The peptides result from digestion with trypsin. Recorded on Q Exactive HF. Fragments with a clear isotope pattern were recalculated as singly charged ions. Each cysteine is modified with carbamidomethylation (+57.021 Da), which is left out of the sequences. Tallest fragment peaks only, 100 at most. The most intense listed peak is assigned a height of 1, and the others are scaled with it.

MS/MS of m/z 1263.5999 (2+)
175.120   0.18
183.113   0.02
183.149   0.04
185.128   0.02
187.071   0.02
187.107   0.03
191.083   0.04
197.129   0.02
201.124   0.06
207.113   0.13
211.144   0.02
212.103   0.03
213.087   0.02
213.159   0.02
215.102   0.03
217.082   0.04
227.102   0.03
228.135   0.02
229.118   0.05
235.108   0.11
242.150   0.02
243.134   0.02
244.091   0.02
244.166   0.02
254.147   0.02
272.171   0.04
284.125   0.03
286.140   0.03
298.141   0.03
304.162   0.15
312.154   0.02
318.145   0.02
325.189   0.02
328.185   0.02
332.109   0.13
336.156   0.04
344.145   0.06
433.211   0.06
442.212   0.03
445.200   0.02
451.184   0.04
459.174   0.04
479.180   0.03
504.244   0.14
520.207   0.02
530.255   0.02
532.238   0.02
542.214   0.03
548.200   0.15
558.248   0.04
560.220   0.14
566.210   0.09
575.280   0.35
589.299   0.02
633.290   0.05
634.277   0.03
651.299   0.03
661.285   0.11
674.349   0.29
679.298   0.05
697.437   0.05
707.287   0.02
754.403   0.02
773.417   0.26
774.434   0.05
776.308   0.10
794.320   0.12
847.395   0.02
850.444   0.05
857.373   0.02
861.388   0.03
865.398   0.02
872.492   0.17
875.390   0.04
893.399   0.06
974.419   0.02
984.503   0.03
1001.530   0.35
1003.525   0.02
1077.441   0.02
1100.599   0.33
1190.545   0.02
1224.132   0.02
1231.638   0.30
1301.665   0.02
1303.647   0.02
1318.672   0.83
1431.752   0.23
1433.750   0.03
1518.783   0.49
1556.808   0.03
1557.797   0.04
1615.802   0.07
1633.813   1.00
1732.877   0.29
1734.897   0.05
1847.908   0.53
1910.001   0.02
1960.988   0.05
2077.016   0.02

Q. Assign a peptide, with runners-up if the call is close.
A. SFTDDLDVDSLSMVEVVVAAEER [99%]

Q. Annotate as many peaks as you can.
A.
y1 175.120
y2 304.162
y4 504.244
y5 575.280
y6 674.349
y7 773.417
y8 872.492
y9 1001.530
y10 1100.599
y11 1231.638
y12 1318.672
y13 1431.752
y14 1518.783
y15 1633.813
y16 1732.877
y17 1847.908
y18 1960.988
b2 235.108
b3 336.156
b4 451.184
b5 566.210
b6 679.298
b7 794.320
b8 893.399
y5-NH3 558.248
y9-NH3 984.503
y15-H2O 1615.802
b3-H2O 318.145
b5-H2O 548.200
b6-H2O 661.285
b7-H2O 776.308
b8-H2O 875.390
b10-H2O 1077.441
a2 207.113
a6 651.299
a8 865.398
int. SL-H2O 183.113
int. DV-CO 187.107
int. SL 201.124
int. DV 215.102
int. TD 217.082
int. DL 229.118
int. VAA 242.150
int. LDV 328.185
int. TDD 332.109
int. DDL 344.145
int. DDLD 459.174
int. FTDD 479.180